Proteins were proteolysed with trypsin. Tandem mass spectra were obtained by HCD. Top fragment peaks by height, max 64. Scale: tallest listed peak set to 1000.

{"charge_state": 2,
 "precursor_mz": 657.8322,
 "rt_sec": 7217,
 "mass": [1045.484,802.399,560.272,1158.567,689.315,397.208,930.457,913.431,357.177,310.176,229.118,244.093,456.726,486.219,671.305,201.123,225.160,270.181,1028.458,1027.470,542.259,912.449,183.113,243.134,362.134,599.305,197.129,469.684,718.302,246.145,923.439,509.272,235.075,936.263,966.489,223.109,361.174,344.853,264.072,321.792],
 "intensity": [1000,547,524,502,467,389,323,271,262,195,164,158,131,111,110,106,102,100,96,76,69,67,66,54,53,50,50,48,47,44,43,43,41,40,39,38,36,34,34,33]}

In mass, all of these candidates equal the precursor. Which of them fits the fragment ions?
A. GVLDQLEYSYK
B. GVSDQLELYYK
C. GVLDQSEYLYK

Candidate A. b and y ions matched to peaks: 9 for A, 2 for B and 6 for C.

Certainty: 99%
What each peak is: y2 = 310.18; y3 = 397.21; y4 = 560.27; y5 = 689.32; y6 = 802.40; y7 = 930.46; y8 = 1045.48; y9 = 1158.57; b3 = 270.18; y4-H2O = 542.26; y5-H2O = 671.31; y7-H2O = 912.45; y7-NH3 = 913.43; y7-H2O^2 = 456.73; y8-H2O = 1027.47; y8-NH3 = 1028.46; internal LD-CO = 201.12; internal LD = 229.12; internal LE = 243.13; internal DQ = 244.09; internal LDQ = 357.18; internal DQLE = 486.22